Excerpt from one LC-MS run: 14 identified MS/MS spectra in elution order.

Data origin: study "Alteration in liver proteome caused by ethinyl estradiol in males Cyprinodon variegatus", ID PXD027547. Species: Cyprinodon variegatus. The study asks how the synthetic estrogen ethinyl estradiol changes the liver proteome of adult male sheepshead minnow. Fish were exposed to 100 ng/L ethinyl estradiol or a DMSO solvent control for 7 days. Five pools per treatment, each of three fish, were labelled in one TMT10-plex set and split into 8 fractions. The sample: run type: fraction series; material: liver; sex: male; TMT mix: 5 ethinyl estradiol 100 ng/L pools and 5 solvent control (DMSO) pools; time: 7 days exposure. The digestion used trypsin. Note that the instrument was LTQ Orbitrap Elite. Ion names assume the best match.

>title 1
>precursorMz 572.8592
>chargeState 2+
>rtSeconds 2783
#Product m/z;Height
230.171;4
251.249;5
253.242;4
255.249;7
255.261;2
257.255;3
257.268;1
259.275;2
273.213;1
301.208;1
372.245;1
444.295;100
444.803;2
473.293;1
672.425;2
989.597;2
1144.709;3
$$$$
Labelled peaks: 672.425 = y4; 301.208 = b1 +(tmt)-A; 372.245 = b2 +A; 473.293 = b3 +T; 273.213 = a1; 1144.709 = precursor; 230.171 = intact tag
Top candidate: (tmt)-AATPAQK(tmt)
Conf.: 90%
Other possibilities: none
Residues whose order the peaks leave open: P4-K7

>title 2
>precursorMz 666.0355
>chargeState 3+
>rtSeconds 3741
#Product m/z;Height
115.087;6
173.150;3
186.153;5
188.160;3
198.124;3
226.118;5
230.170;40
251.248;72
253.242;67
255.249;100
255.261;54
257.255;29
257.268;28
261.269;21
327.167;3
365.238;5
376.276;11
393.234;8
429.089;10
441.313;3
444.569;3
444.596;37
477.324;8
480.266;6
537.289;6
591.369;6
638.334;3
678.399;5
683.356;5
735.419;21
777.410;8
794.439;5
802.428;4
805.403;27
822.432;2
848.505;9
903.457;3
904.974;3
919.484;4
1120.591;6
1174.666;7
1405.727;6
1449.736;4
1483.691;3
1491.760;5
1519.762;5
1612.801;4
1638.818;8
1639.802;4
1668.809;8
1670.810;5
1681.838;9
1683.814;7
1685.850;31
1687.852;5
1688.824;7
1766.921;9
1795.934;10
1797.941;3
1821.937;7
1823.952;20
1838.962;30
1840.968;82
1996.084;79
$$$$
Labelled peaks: 376.276 = y1 +K(tmt); 477.324 = y2 +T; 591.369 = y3 +N; 678.399 = y4 +S; 735.419 = y5 +G; 848.505 = y6 +L; 1174.666 = y9 +PQT; 802.428 = y13++; 393.234 = b1 +(tmt)-Y; 480.266 = b2 +S; 537.289 = b3 +G; 822.432 = b5 +ER; 919.484 = b6 +P; 1405.727 = b11; 1519.762 = b12 +N; 805.403 = b5-NH3; 365.238 = a1; 794.439 = a5; 1996.084 = precursor; 230.170 = intact tag
Top candidate: (tmt)-YSGERPQTLGSNTK(tmt)
Conf.: 90%
Other possibilities: none
Residues whose order the peaks leave open: E4-R5, Q7-T8

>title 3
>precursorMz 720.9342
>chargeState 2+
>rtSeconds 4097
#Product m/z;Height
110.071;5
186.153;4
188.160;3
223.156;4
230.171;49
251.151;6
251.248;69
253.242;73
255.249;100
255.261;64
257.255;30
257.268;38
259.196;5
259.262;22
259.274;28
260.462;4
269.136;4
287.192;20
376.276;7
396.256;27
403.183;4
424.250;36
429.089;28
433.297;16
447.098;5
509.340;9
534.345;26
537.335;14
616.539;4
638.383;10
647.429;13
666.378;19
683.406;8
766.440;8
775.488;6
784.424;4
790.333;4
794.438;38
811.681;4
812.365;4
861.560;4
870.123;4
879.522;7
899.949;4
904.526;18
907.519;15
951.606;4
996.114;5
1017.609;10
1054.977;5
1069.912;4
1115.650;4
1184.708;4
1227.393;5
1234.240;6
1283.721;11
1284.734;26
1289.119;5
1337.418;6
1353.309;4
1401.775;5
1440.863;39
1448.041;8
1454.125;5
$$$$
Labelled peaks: 376.276 = y1 +K(tmt); 433.297 = y2 +G; 534.345 = y3 +T; 647.429 = y4 +I; 775.488 = y5 +Q; 904.526 = y6 +E; 1017.609 = y7 +L; 287.192 = b1 +(tmt)-G; 424.250 = b2 +H; 537.335 = b3 +L; 666.378 = b4 +E; 794.438 = b5 +Q; 907.519 = b6 +I; 259.196 = a1; 396.256 = a2; 509.340 = a3; 638.383 = a4; 766.440 = a5; 879.522 = a6; 1440.863 = precursor; 110.071 = Imm-H; 230.171 = intact tag
Top candidate: (tmt)-GHLEQITGK(tmt)
Conf.: 99%
Other possibilities: none
Residues whose order the peaks leave open: none

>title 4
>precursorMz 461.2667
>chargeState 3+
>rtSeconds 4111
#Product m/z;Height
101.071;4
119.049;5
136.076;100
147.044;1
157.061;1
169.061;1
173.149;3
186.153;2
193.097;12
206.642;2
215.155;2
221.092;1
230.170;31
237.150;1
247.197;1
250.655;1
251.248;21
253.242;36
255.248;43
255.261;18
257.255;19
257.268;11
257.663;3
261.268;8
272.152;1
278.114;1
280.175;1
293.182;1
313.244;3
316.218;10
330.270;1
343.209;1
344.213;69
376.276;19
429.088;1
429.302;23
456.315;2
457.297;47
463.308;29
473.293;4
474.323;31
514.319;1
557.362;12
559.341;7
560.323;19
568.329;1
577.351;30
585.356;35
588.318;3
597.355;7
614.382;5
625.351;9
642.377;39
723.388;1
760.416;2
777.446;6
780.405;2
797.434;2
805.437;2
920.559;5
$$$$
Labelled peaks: 376.276 = y1 +K(tmt); 463.308 = y2 +S; 577.351 = y3 +N; 797.434 = y5 +GY; 344.213 = b1 +(tmt)-N; 457.297 = b2 +L; 585.356 = b3 +Q; 642.377 = b4 +G; 805.437 = b5 +Y; 559.341 = y3-H2O; 560.323 = y3-NH3; 280.175 = y3-H2O++; 723.388 = y4-NH3; 780.405 = y5-NH3; 568.329 = b3-NH3; 625.351 = b4-NH3; 316.218 = a1; 429.302 = a2; 557.362 = a3; 614.382 = a4; 777.446 = a5; 193.097 = internal GY-CO; 221.092 = internal GY; 278.114 = internal YN; 101.071 = Imm-Q; 136.076 = Imm-Y; 230.170 = intact tag
Top candidate: (tmt)-NLQGYNSK(tmt)
Conf.: 99%
Other possibilities: none
Residues whose order the peaks leave open: none

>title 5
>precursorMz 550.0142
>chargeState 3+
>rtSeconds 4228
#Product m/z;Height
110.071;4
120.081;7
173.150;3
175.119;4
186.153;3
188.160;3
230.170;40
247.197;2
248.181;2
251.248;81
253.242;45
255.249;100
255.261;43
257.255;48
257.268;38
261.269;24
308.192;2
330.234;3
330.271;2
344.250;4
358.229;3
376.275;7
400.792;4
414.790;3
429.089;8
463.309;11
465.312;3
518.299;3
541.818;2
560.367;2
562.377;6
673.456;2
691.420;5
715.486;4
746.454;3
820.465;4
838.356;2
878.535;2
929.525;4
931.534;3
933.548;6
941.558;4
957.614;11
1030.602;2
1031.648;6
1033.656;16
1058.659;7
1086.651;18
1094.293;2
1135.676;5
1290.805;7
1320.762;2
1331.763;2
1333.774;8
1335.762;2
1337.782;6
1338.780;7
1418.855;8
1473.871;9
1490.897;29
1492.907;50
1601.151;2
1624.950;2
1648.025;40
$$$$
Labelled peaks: 376.275 = y1 +K(tmt); 463.309 = y2 +S; 562.377 = y3 +V; 691.420 = y4 +E; 820.465 = y5 +E; 933.548 = y6 +L; 1290.805 = y7 +K(tmt); 358.229 = b1 +(tmt)-Q; 715.486 = b2 +K(tmt); 414.790 = b3++ +L; 957.614 = b4 +E; 1086.651 = b5 +E; 330.234 = a1; 1058.659 = a5; 1648.025 = precursor; 230.170 = intact tag
Top candidate: (tmt)-QK(tmt)LEEVSK(tmt)
Conf.: 90%
Other possibilities: none
Residues whose order the peaks leave open: none

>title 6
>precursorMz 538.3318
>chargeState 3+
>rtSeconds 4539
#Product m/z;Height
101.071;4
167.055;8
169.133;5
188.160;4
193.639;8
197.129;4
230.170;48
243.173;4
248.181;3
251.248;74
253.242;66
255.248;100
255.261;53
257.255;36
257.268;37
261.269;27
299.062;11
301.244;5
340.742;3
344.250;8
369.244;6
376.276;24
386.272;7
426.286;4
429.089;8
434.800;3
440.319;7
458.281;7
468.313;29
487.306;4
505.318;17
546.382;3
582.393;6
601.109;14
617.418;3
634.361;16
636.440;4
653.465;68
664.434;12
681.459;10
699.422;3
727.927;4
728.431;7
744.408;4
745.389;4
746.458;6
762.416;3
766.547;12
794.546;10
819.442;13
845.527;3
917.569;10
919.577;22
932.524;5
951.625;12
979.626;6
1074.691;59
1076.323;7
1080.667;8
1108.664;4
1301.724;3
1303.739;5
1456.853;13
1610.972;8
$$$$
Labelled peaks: 376.276 = y1 +K(tmt); 505.318 = y2 +E; 634.361 = y3 +E; 762.416 = y4 +Q; 819.442 = y5 +G; 932.524 = y6 +L; 386.272 = b1 +(tmt)-R; 193.639 = b1++; 243.173 = b2++ +V; 582.393 = b3 +P; 681.459 = b4 +V; 794.546 = b5 +L; 426.286 = b6++ +G; 979.626 = b7 +Q; 1108.664 = b8 +E; 487.306 = y2-H2O; 744.408 = y4-H2O; 745.389 = y4-NH3; 468.313 = b2-NH3; 664.434 = b4-NH3; 653.465 = a4; 766.547 = a5; 951.625 = a7; 1080.667 = a8; 101.071 = Imm-Q; 230.170 = intact tag
Top candidate: (tmt)-RVPVLGQEEK(tmt)
Conf.: 99%
Other possibilities: none
Residues whose order the peaks leave open: none

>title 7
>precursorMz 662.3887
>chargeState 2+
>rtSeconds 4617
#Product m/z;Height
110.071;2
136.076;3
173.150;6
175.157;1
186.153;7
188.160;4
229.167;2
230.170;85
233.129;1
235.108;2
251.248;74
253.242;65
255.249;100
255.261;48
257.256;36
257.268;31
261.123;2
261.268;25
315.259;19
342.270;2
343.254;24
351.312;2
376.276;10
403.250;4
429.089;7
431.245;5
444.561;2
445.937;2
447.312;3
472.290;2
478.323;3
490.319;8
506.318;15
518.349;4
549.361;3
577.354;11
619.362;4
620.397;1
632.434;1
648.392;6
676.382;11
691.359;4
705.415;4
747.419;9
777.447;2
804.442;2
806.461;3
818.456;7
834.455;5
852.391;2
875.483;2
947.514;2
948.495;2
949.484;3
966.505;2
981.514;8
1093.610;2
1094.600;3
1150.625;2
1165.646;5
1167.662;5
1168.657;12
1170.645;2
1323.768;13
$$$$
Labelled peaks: 376.276 = y1 +K(tmt); 490.319 = y2 +N; 619.362 = y3 +E; 676.382 = y4 +G; 747.419 = y5 +A; 818.456 = y6 +A; 981.514 = y7 +Y; 343.254 = b1 +(tmt)-L; 506.318 = b2 +Y; 577.354 = b3 +A; 648.392 = b4 +A; 705.415 = b5 +G; 834.455 = b6 +E; 948.495 = b7 +N; 315.259 = a1; 478.323 = a2; 549.361 = a3; 620.397 = a4; 806.461 = a6; 1323.768 = precursor; 136.076 = Imm-Y; 230.170 = intact tag
Top candidate: (tmt)-LYAAGENK(tmt)
Conf.: 99%
Other possibilities: none
Residues whose order the peaks leave open: none
Probably co-isolated: (tmt)-GGSPYLAAK(tmt), charge 2, m/z 661.40; its peaks: 431.245 = b3; 447.312 = y2; 518.349 = y3; 691.359 = b5; 804.442 = b6; 875.483 = b7

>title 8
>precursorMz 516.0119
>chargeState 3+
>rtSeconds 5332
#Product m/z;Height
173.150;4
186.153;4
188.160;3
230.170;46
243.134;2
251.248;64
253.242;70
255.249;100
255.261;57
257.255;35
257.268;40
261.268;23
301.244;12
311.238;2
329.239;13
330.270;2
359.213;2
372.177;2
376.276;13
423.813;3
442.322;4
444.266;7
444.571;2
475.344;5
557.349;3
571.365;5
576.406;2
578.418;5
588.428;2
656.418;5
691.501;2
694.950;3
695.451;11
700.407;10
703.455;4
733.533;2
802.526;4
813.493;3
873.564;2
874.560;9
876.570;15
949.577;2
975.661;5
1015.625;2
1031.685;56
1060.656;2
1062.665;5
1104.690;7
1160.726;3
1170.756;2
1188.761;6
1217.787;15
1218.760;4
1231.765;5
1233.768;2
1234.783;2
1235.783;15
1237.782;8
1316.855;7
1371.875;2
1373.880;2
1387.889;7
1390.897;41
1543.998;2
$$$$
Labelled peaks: 376.276 = y1 +K(tmt); 733.533 = y2 +K(tmt); 423.813 = y3++ +I; 975.661 = y4 +E; 1217.787 = y6 +IE; 329.239 = b1 +(tmt)-V; 442.322 = b2 +I; 571.365 = b3 +E; 700.407 = b4 +E; 813.493 = b5 +I; 1170.756 = b6 +K(tmt); 301.244 = a1; 230.170 = intact tag
Top candidate: (tmt)-VIEEIK(tmt)K(tmt)
Conf.: 90%
Other possibilities: none
Residues whose order the peaks leave open: none

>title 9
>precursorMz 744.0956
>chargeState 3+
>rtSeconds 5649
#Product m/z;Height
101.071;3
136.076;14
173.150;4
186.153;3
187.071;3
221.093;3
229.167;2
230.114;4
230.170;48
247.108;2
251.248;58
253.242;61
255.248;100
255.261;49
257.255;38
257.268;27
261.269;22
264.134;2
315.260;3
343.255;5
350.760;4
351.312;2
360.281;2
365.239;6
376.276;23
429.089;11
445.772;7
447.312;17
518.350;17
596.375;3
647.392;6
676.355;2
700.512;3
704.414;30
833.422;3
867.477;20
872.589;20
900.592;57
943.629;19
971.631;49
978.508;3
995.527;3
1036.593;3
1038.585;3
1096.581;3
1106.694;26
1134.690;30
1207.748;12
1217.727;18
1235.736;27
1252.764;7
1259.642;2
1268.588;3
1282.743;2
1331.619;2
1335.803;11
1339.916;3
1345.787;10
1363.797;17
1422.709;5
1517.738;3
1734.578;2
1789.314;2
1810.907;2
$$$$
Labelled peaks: 376.276 = y1 +K(tmt); 447.312 = y2 +A; 518.350 = y3 +A; 647.392 = y4 +E; 704.414 = y5 +G; 867.477 = y6 +Y; 995.527 = y7 +Q; 1096.581 = y8 +T; 1259.642 = y9 +Y; 343.255 = b1 +(tmt)-L; 700.512 = b2 +K(tmt); 350.760 = b2++; 900.592 = b4 +AE; 971.631 = b5 +A; 1134.690 = b6 +Y; 1235.736 = b7 +T; 1363.797 = b8 +Q; 978.508 = y7-NH3; 1217.727 = b7-H2O; 1345.787 = b8-H2O; 315.260 = a1; 943.629 = a5; 1106.694 = a6; 1207.748 = a7; 1335.803 = a8; 101.071 = Imm-Q; 136.076 = Imm-Y; 230.170 = intact tag
Top candidate: (tmt)-LK(tmt)AEAYTQYGEAAK(tmt)
Conf.: 99%
Other possibilities: none
Residues whose order the peaks leave open: A3-E4

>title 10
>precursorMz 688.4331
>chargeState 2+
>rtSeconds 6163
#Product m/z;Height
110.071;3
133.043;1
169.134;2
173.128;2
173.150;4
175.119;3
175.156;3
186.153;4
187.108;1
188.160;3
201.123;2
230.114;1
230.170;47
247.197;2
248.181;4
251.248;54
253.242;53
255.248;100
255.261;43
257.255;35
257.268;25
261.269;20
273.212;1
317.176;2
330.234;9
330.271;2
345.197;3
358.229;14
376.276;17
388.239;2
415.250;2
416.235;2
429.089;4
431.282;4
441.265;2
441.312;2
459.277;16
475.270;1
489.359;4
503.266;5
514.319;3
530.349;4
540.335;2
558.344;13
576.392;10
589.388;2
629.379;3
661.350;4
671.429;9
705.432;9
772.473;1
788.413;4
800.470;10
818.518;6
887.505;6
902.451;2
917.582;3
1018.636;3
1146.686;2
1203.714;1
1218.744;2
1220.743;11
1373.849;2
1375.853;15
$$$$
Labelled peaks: 376.276 = y1 +K(tmt); 489.359 = y2 +I; 576.392 = y3 +S; 705.432 = y4 +E; 818.518 = y5 +L; 917.582 = y6 +V; 1018.636 = y7 +T; 358.229 = b1 +(tmt)-Q; 459.277 = b2 +T; 558.344 = b3 +V; 671.429 = b4 +L; 800.470 = b5 +E; 887.505 = b6 +S; 441.265 = b2-H2O; 540.335 = b3-H2O; 330.234 = a1; 431.282 = a2; 530.349 = a3; 772.473 = a5; 1375.853 = precursor; 230.170 = intact tag
Top candidate: (tmt)-QTVLESIK(tmt)
Conf.: 99%
Other possibilities: none
Residues whose order the peaks leave open: none
Probably co-isolated: (tmt)-DASWVNVK(tmt), charge 2, m/z 688.90; its peaks: 416.235 = b2; 503.266 = b3; 589.388 = y3; 788.413 = b5; 902.451 = b6

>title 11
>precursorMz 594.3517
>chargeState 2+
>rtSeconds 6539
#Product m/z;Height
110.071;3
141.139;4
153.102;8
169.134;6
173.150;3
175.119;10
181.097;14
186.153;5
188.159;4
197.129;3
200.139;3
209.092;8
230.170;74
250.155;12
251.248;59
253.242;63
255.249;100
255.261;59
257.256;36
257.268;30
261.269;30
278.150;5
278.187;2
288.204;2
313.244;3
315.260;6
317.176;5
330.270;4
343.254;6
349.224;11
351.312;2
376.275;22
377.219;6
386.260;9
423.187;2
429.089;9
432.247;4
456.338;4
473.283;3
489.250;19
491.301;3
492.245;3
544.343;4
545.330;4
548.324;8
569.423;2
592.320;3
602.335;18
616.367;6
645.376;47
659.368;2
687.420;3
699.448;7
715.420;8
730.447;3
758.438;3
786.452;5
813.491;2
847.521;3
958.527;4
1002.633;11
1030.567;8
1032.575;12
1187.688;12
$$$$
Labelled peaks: 175.119 = y1 +R; 288.204 = y2 +L; 473.283 = y4 +AN; 699.448 = y6 +LL; 489.250 = b3 +(tmt)-GSD; 602.335 = b4 +L; 715.420 = b5 +L; 786.452 = b6 +A; 687.420 = a5; 1187.688 = precursor; 230.170 = intact tag
Top candidate: (tmt)-GSDLLANLR
Conf.: 90%
Other possibilities: none
Residues whose order the peaks leave open: G1-D3

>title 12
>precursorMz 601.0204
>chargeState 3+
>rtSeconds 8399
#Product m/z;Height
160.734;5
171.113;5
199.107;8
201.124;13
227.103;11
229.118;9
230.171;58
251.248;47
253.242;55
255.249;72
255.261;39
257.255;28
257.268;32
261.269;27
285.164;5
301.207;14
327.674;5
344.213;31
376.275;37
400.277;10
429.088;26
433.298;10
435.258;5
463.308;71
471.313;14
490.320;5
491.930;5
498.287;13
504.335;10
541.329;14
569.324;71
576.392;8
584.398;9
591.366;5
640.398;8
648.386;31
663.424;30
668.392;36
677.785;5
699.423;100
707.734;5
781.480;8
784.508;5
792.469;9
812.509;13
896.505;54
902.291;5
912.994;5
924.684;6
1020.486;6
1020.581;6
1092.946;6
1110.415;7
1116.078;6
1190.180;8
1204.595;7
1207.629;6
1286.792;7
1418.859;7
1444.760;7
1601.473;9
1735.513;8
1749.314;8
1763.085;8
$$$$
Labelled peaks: 376.275 = y1 +K(tmt); 463.308 = y2 +S; 576.392 = y3 +L; 663.424 = y4 +S; 792.469 = y5 +E; 1020.581 = y7 +DL; 435.258 = y10+++ +AVL; 344.213 = b1 +(tmt)-N; 498.287 = b3 +PG; 569.324 = b4 +A; 668.392 = b5 +V; 781.480 = b6 +L; 896.505 = b7 +D; 541.329 = a4; 640.398 = a5; 230.171 = intact tag
Top candidate: (tmt)-NPGAVLDLESLSK(tmt)
Conf.: 99%
Other possibilities: none
Residues whose order the peaks leave open: P2-G3
Probably co-isolated: (tmt)-AVALDLPELGQSK(tmt), charge 3, m/z 600.36; its peaks: 400.277 = b2; 471.313 = b3; 584.398 = b4; 591.366 = y3; 648.386 = y4; 699.423 = b5; 812.509 = b6

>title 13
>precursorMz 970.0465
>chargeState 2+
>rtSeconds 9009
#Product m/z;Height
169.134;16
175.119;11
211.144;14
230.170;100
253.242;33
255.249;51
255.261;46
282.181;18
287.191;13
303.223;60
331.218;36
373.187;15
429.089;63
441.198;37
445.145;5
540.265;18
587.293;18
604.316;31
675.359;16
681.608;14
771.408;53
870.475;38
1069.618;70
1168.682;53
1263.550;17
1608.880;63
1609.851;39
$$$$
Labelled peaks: 175.119 = y1 +R; 604.316 = y5; 675.359 = y6 +A; 1069.618 = y10; 1168.682 = y11 +V; 1608.880 = y15; 331.218 = b1 +(tmt)-T; 771.408 = b5; 870.475 = b6 +V; 587.293 = y5-NH3; 303.223 = a1; 211.144 = internal PL; 282.181 = internal PLA; 373.187 = internal PFQ; 441.198 = internal PVED; 540.265 = internal PVEDV; 230.170 = intact tag
Top candidate: (tmt)-TPVEDVPLAIAPFQGR
Conf.: 90%
Other possibilities: none
Residues whose order the peaks leave open: P2-D5, P7-I10, P12-G15

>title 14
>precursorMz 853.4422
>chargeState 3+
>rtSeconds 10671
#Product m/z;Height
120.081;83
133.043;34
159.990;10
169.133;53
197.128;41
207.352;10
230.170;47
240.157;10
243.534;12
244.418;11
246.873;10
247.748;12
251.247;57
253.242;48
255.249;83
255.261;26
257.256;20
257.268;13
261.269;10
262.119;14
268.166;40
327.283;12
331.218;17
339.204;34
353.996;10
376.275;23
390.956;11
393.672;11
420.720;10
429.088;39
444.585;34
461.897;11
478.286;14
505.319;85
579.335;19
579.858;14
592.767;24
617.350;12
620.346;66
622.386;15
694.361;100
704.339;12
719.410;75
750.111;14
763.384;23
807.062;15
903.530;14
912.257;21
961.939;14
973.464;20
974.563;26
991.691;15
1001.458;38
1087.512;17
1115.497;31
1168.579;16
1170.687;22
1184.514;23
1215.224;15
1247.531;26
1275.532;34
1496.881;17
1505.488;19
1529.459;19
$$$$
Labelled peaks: 376.275 = y1 +K(tmt); 505.319 = y2 +E; 620.346 = y3 +D; 719.410 = y4 +V; 903.530 = y6 +AI; 974.563 = y7 +A; 1170.687 = y9 +PV; 331.218 = b1 +(tmt)-T; 478.286 = b2 +F; 579.335 = b3 +T; 694.361 = b4 +D; 1001.458 = b6 +C(cam)F; 1115.497 = b7 +N; 1275.532 = b8 +C(cam); 973.464 = a6; 1087.512 = a7; 1247.531 = a8; 268.166 = internal PVA; 339.204 = internal PVAA; 120.081 = Imm-F; 133.043 = Imm-C(cam); 230.170 = intact tag
Top candidate: (tmt)-TFTDC(cam)FNC(cam)LPVAAIVDEK(tmt)
Conf.: 99%
Other possibilities: none
Residues whose order the peaks leave open: C5-F6, P10-V11, A13-I14